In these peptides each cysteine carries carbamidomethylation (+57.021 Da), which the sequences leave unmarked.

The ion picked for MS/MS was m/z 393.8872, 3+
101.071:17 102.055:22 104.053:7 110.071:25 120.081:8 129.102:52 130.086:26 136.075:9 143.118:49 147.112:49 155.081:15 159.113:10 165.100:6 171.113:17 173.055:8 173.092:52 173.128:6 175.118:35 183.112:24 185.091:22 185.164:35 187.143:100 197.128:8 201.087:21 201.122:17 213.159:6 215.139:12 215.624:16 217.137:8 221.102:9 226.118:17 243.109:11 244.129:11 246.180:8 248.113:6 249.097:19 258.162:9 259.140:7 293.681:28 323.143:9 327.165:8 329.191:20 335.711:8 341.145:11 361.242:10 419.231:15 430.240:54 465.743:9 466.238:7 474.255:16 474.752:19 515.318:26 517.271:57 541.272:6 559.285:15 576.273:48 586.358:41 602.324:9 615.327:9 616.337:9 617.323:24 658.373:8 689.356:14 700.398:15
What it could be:
  TIQHGQPATVK (99%)
Elemental formula: C51H86N16O16
Precursor mass error: -0.8 ppm
Intensity explained: 38%
Bond coverage: 6 of 10
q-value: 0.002
Cleavage: one end was not made by the enzyme
Residues whose order the peaks leave open: T1-I2, G5-Q6, P7-T9
Assignments: 147.112 y1 +K, 246.180 y2 +V, 515.318 y5 +PAT, 258.162 y5++, 700.398 y7 +GQ, 419.231 y8++ +H, 215.139 b2 +TI, 517.271 b10++, 129.102 y1-H2O, 130.086 y1-NH3, 201.122 y4-NH3++, 474.255 y9-H2O++, 474.752 y9-NH3++, 197.128 b2-H2O, 187.143 a2, 323.143 int(QHG), 101.071 immonium Q, 110.071 immonium H

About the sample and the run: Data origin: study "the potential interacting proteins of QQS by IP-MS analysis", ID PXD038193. The sample is from Arabidopsis thaliana. Experimental condition: material: anthers; time: flower stage 12-15; genotype: QQS overexpression (35S:QQS-Flag); extract: anti-FLAG immunoprecipitation. The peptides come from proteins digested with trypsin. Mass spectrometer LTQ, fragmentation HCD.